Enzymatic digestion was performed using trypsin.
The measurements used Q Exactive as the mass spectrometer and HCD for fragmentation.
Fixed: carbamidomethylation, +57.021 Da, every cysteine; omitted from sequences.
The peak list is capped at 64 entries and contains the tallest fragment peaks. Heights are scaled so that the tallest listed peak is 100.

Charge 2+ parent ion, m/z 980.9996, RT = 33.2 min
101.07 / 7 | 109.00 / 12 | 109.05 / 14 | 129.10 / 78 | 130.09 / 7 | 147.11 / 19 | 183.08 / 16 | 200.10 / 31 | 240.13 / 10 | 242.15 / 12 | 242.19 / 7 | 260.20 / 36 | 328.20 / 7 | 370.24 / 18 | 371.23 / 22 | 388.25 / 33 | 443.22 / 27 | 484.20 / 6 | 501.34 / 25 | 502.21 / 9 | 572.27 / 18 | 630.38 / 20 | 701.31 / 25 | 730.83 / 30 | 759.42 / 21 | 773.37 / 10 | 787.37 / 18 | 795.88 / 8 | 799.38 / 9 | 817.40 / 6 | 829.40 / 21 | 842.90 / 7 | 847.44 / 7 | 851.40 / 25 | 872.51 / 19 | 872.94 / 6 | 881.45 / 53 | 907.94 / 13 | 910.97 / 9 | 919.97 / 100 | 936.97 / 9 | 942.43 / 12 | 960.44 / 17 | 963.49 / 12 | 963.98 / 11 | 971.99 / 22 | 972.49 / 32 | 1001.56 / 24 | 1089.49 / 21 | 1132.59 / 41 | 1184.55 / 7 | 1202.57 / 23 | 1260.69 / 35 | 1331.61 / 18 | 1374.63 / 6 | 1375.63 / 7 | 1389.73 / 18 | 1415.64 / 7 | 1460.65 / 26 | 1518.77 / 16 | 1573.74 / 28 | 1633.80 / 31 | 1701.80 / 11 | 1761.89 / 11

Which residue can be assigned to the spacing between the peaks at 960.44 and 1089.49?
The gap comes to 129.05. The residue that fits is glutamate (E), residue mass 129.04.

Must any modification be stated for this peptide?
Yes, this peptide carries deamidation on Q11.

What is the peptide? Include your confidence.
  AQKDEEKMEIQ[Deamidated]EIQLK (99%)

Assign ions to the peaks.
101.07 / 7 [immonium Q] | 109.00 / 12 [?] | 109.05 / 14 [?] | 129.10 / 78 [y1-H2O+] | 130.09 / 7 [y1-NH3+] | 147.11 / 19 [y1+] | 183.08 / 16 [b2-NH3+] | 200.10 / 31 [b2+] | 240.13 / 10 [?] | 242.15 / 12 [int(IQ)] | 242.19 / 7 [y2-H2O+] | 260.20 / 36 [y2+] | 328.20 / 7 [b3+] | 370.24 / 18 [y3-H2O+] | 371.23 / 22 [y3-NH3+] | 388.25 / 33 [y3+] | 443.22 / 27 [b4+] | 484.20 / 6 [?] | 501.34 / 25 [y4+] | 502.21 / 9 [int(KDEE)] | 572.27 / 18 [b5+] | 630.38 / 20 [y5+] | 701.31 / 25 [b6+] | 730.83 / 30 [b12++] | 759.42 / 21 [y6+] | 773.37 / 10 [?] | 787.37 / 18 [b13++] | 795.88 / 8 [?] | 799.38 / 9 [?] | 817.40 / 6 [y13++] | 829.40 / 21 [b7+] | 842.90 / 7 [?] | 847.44 / 7 [?] | 851.40 / 25 [b14++] | 872.51 / 19 [y7+] | 872.94 / 6 [y14-NH3++] | 881.45 / 53 [y14++] | 907.94 / 13 [b15++] | 910.97 / 9 [?] | 919.97 / 100 [?] | 936.97 / 9 [y15-NH3++] | 942.43 / 12 [b8-H2O+] | 960.44 / 17 [b8+] | 963.49 / 12 [?] | 963.98 / 11 [?] | 971.99 / 22 [precursor-H2O++] | 972.49 / 32 [precursor-NH3++] | 1001.56 / 24 [y8+] | 1089.49 / 21 [b9+] | 1132.59 / 41 [y9+] | 1184.55 / 7 [b10-H2O+] | 1202.57 / 23 [b10+] | 1260.69 / 35 [y10+] | 1331.61 / 18 [b11+] | 1374.63 / 6 [?] | 1375.63 / 7 [?] | 1389.73 / 18 [y11+] | 1415.64 / 7 [?] | 1460.65 / 26 [b12+] | 1518.77 / 16 [y12+] | 1573.74 / 28 [b13+] | 1633.80 / 31 [y13+] | 1701.80 / 11 [b14+] | 1761.89 / 11 [y14+]

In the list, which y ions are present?
y1, y2, y3, y4, y5, y6, y7, y8, y9, y10, y11, y12, y13 and y14.